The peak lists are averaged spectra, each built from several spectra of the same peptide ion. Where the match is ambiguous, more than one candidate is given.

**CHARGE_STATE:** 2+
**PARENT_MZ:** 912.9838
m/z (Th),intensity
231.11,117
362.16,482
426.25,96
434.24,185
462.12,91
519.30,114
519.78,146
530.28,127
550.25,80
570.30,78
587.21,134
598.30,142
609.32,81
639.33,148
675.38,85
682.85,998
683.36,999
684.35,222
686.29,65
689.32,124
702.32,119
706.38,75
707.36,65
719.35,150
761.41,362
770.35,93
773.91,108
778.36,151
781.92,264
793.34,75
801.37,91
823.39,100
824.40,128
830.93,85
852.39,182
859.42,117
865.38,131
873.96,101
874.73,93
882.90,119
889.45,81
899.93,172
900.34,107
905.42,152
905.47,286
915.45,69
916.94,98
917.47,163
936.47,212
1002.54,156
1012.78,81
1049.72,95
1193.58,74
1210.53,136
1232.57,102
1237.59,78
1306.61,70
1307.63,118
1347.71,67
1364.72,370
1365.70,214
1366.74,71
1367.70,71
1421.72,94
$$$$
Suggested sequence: FDVVPQHIQNQLSTAK
Confidence in the match: high
Mods: none; Matched intensity: 45%
Fragment annotation: 362.16: b3 | 519.30: y5 | 570.30: y10^2 | 682.85: y12^2 | 683.36: y12^2+i | 761.41: y7 | 781.92: y14^2 | 823.39: b7 | 830.93: b15-18^2 | 889.45: y8 | 936.47: b8 | 1002.54: y9 | 1306.61: b11 | 1347.71: y12-17 | 1364.72: y12 | 1365.70: y12+i

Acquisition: The sample was prepared from Zea mays. Frag. method: CID.